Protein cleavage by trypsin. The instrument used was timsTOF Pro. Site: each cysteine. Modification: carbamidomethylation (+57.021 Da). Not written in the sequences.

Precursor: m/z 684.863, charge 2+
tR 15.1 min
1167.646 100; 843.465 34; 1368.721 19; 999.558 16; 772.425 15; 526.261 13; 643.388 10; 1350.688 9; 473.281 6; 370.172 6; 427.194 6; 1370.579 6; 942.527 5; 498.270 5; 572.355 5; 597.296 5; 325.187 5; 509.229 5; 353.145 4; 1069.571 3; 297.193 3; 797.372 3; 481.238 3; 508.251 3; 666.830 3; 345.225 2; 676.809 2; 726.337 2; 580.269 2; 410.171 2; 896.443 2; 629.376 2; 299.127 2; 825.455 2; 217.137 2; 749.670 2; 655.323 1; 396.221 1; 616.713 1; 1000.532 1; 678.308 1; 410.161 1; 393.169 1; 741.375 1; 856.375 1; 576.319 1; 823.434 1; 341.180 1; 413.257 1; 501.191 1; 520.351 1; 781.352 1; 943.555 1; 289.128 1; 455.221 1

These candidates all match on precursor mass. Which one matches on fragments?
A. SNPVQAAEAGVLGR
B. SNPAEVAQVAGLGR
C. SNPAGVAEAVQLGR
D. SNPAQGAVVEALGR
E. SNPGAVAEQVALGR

SNPAGVAEAVQLGR, labeled C.

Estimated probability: 99%
Fragment ions:
- int PAGV, 325.19
- y_3, 345.23
- b_4-17, 353.15
- b_4, 370.17
- int PAGVA, 396.22
- b_5-17, 410.17
- b_5, 427.19
- y_4, 473.28
- b_6-18, 508.25
- b_6-17, 509.23
- b_6, 526.26
- y_5, 572.36
- b_7-17, 580.27
- b_7, 597.30
- y_6, 643.39
- b_8, 726.34
- y_7, 772.43
- b_9, 797.37
- y_8-18, 825.46
- y_8, 843.47
- b_10, 896.44
- y_9, 942.53
- y_10, 999.56
- y_12, 1167.65
- precursor, 1368.72